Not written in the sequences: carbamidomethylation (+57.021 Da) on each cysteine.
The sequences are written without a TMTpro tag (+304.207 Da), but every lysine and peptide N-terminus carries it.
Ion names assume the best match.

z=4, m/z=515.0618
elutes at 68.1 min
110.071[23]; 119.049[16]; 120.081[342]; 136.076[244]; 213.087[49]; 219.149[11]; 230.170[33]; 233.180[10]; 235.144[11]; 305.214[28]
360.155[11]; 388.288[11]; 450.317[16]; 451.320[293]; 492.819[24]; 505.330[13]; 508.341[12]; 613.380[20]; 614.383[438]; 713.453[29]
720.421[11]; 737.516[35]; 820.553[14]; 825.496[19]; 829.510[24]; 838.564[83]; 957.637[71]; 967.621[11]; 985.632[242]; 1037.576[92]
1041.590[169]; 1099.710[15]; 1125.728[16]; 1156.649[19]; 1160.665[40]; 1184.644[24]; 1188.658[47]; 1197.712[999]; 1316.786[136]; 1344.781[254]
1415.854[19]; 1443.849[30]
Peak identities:
451.320: y1 +K
614.383: y2 +Y
713.453: y3 +V
737.516: b1 +K
838.564: b2 +T
985.632: b3 +F
1197.712: b5 +PD
1344.781: b6 +F
1443.849: b7 +V
820.553: b2-H2O
967.621: b3-H2O
957.637: a3
1316.786: a6
1415.854: a7
213.087: internal-PD
360.155: internal-FPD
120.081: imm. F
136.076: imm. Y
305.214: cleaved tag
Suggested sequence: KTFPDFVYK (prob. 0.99)
PTMs: only the fixed ones | Formula: C81[13C]21H156N14[15N]6O23 | Calculated mass: 2056.2179 Da | Error: +0.1 ppm | Intensity explained: 83% | Bonds covered: 7 of 8 | Protein: Dihydropyrimidinase-related protein 4 (Dpysl4, Q62951) | Taxon: Rattus norvegicus | Neutral mass: 2056.218 Da | Order not shown by the fragments: P4-D5

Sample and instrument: The sample material stems from Rattus norvegicus. Sample details: material: hippocampus; time: young adult (8 weeks old at start); tmt mix: ethanol gavage and water gavage rats; fraction: 19. Cleavage enzyme: trypsin. The spectra were recorded on Q Exactive HF.